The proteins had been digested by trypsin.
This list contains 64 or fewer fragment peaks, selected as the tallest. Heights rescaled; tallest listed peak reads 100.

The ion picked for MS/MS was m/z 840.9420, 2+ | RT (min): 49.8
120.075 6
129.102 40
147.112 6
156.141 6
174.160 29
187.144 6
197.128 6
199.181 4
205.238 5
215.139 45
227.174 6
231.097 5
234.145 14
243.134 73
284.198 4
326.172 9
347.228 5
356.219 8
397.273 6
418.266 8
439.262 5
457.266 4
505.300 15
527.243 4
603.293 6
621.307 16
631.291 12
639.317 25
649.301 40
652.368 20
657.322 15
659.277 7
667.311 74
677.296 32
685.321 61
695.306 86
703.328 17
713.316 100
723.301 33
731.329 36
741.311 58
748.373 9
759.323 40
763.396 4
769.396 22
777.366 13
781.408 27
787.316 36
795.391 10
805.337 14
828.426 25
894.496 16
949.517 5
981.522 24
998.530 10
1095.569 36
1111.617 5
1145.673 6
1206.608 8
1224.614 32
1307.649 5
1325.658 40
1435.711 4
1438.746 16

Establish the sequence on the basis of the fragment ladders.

Taking the precursor at m/z 840.9420 with its charge of 2+, we get a neutral mass of 1679.869 Da.

We read the y series from the C-terminus, starting from water plus a proton (19.018):
y1 147.112: +128.094 = K
y2 234.145: +87.033 = S
y3 347.228: +113.083 = L/I
y4 418.266: +71.038 = A
y5 505.300: +87.034 = S
y6 652.368: +147.068 = F
y7 781.408: +129.040 = E
y8 894.496: +113.088 = L/I
y9 981.522: +87.026 = S
y10 1095.569: +114.047 = N
y11 1224.614: +129.045 = E
y12 1325.658: +101.044 = T
y13 1438.746: +113.088 = L/I
Subtracting the last y ion from MH+: 242.13 = a gap that may be E + L/I, or K + N (this step gives no order)

b series (read from the N-terminus; start 1.007, a proton):
b2 243.134: +242.127 = a gap that may be E + L/I, or K + N (this step gives no order)
b3 356.219: +113.085 = L/I
b4 457.266: +101.047 = T

From these steps alone: (242.127 Da)LTENSLEFSALSK. L = Leu or Ile.

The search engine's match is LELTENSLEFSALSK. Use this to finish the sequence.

242.127 Da is LE, whose residues add up to 242.127.
Whole peptide: calculated 1679.862 Da, measured 1679.869.

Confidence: very high
Marked peaks: 147.112 is y1, 234.145 is y2, 347.228 is y3, 418.266 is y4, 505.300 is y5, 652.368 is y6, 781.408 is y7, 894.496 is y8, 981.522 is y9, 1095.569 is y10, 1224.614 is y11, 1325.658 is y12, 1438.746 is y13, 243.134 is b2, 356.219 is b3, 457.266 is b4, 129.102 is y1-18, 763.396 is y7-18, 1206.608 is y11-18, 1307.649 is y12-18, 215.139 is a2